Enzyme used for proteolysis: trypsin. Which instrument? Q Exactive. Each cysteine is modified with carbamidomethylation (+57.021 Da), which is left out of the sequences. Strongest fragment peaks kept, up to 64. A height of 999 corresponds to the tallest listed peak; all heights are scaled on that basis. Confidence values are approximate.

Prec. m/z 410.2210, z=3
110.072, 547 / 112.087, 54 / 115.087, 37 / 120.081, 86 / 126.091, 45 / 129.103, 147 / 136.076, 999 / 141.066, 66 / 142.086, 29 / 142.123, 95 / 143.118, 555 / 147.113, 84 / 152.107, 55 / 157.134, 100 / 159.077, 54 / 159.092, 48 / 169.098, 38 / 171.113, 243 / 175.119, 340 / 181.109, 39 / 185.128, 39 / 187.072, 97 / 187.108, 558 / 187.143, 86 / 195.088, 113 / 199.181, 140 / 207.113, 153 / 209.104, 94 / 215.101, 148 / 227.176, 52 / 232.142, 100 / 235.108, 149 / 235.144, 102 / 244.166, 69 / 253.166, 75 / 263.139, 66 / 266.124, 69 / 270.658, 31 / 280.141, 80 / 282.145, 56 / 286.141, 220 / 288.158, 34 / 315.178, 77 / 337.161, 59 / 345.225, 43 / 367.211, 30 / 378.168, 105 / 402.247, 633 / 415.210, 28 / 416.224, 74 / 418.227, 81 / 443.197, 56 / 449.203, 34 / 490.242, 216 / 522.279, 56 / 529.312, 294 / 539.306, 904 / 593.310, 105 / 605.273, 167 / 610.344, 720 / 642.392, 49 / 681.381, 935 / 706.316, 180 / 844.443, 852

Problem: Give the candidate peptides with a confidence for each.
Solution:
1. VADVYAAHGIGR [99%]

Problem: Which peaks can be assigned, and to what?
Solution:
- 175.119: y1
- 232.142: y2
- 345.225: y3
- 402.247: y4
- 539.306: y5
- 610.344: y6
- 681.381: y7
- 844.443: y8
- 315.178: y9+++
- 171.113: b2
- 286.141: b3
- 522.279: y5-NH3
- 143.118: a2
- 159.077: int. AD-CO
- 181.109: int. AH-CO
- 187.072: int. AD
- 187.108: int. DV-CO
- 195.088: int. HG
- 207.113: int. YA-CO
- 209.104: int. AH
- 215.101: int. DV
- 235.108: int. YA
- 235.144: int. VY-CO
- 263.139: int. VY
- 266.124: int. AHG
- 280.141: int. AAH
- 337.161: int. AAHG
- 378.168: int. DVY
- 449.203: int. ADVY
- 110.072: imm(H)
- 112.087: imm(R-NH3)
- 136.076: imm(Y)